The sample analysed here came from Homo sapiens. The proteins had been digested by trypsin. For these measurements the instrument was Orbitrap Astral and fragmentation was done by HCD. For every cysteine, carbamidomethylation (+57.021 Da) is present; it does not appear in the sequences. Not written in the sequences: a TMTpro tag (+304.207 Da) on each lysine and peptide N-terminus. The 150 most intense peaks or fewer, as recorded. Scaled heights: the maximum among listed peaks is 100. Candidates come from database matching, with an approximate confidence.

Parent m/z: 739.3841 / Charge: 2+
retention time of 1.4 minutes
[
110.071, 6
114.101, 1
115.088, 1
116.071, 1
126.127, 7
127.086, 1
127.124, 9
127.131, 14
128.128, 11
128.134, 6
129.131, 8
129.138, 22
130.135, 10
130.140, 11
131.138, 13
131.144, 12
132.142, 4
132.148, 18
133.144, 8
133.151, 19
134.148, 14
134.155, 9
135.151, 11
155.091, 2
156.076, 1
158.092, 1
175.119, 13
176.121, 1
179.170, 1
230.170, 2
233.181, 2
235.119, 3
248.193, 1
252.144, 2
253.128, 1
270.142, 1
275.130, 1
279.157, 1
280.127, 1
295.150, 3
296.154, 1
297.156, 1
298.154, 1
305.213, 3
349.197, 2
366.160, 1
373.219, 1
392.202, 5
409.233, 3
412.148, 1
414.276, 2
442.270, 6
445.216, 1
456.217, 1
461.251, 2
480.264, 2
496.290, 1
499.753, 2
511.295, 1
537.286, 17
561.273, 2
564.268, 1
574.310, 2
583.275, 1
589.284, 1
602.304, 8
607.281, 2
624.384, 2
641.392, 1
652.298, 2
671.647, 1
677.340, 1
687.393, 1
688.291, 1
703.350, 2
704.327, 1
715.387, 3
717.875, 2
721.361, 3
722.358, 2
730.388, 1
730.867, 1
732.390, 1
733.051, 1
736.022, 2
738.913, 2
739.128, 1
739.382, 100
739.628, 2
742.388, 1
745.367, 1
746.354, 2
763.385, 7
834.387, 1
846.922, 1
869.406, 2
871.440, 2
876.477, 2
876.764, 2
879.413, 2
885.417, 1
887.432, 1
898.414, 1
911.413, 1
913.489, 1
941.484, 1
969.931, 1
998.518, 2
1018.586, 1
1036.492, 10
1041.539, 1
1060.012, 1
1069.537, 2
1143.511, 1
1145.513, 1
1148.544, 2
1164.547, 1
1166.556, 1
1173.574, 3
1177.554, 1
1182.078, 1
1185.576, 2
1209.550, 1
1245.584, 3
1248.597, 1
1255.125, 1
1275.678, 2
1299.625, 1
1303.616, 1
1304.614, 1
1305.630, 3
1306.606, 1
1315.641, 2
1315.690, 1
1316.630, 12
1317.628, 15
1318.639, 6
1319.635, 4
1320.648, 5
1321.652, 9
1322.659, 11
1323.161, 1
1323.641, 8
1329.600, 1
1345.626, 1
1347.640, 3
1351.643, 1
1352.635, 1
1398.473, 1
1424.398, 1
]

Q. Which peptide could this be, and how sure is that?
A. HCLPEGAPHR (almost certain)

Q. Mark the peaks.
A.
110.071 imm H
126.127 reporter
127.124 reporter
127.131 reporter
128.128 reporter
128.134 reporter
129.131 reporter
129.138 reporter
130.135 reporter
130.140 reporter
131.138 reporter
131.144 reporter
132.142 reporter
132.148 reporter
133.144 reporter
133.151 reporter
134.148 reporter
134.155 reporter
135.151 reporter
158.092 y1-NH3
175.119 y1
176.121 y1 iso1
295.150 y2-NH3
296.154 y2-NH3 iso1
305.213 tag ion
392.202 y3-NH3
409.233 y3
414.276 a1
442.270 b1
480.264 y4
499.753 b6^2+
537.286 y5
574.310 a2
602.304 b2
687.393 a3
715.387 b3
730.388 p-H2O^2+
730.867 p-NH3^2+
739.382 p^2+
745.367 y7-H2O
746.354 y7-NH3
763.385 y7
876.477 y8
913.489 a5
941.484 b5
998.518 b6
1036.492 y9
1041.539 a7
1069.537 b7

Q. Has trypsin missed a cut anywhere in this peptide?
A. Missed sites: 0.

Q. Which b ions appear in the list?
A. b1, b2, b3, b5, b6 and b7.

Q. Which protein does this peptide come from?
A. Nidogen-2 (NID2, Q14112), residues 522 to 531.

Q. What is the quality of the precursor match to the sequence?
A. Theory gives m/z 739.3863; the error is then -3.0 ppm.